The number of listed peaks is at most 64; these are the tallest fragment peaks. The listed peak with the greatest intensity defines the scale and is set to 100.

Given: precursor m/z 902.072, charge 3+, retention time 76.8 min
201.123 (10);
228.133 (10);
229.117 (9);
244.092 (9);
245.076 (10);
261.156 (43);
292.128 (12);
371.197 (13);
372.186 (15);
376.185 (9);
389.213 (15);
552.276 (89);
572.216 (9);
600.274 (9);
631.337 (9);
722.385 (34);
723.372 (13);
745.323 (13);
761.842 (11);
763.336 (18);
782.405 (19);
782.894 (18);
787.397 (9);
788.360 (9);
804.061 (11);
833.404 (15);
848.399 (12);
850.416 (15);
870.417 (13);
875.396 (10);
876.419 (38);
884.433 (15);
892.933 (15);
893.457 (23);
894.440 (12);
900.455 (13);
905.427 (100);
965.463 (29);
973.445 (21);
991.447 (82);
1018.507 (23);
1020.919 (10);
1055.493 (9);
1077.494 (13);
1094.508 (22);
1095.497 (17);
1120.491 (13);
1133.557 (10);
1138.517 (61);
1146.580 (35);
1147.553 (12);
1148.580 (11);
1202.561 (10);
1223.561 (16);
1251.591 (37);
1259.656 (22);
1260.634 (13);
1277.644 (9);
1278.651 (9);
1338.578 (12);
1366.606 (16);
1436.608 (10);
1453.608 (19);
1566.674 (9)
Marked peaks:
- 201.123: int LD-28
- 229.117: int LD
- 244.092: int DQ
- 245.076: int DE
- 261.156: y2
- 292.128: b5-17^2+
- 372.186: y3-17
- 376.185: int LDF
- 389.213: y3
- 552.276: y4
- 600.274: b5
- 722.385: y6
- 745.323: b6-18
- 763.336: b6
- 833.404: y7-17
- 876.419: b7
- 965.463: y8
- 973.445: b8-18
- 991.447: b8
- 1077.494: y9-17
- 1094.508: y9
- 1120.491: b9-18
- 1138.517: b9
- 1223.561: y10
- 1251.591: b10
- 1338.578: y11
- 1366.606: b11
- 1453.608: y12
- 1566.674: y13
Top hit: EAQRDYLDFLDDEEDQGIYQNK, probability 99%
Mods: none
Calculated monoisotopic mass: 2703.1936 Da
Explained intensity: 56%
Bond coverage: 14 of 21
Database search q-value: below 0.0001
Protein match: DNA replication licensing factor MCM3 (Mcm3, P25206)
Protein positions: 14-35
Measured neutral mass: 2703.194 Da

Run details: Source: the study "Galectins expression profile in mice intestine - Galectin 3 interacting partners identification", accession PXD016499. The analysed material came from Mus musculus. The sample: strain: C57BL/6; material: jejunum enterocytes. Proteolytic enzyme: trypsin. Spectra were acquired by HCD fragmentation.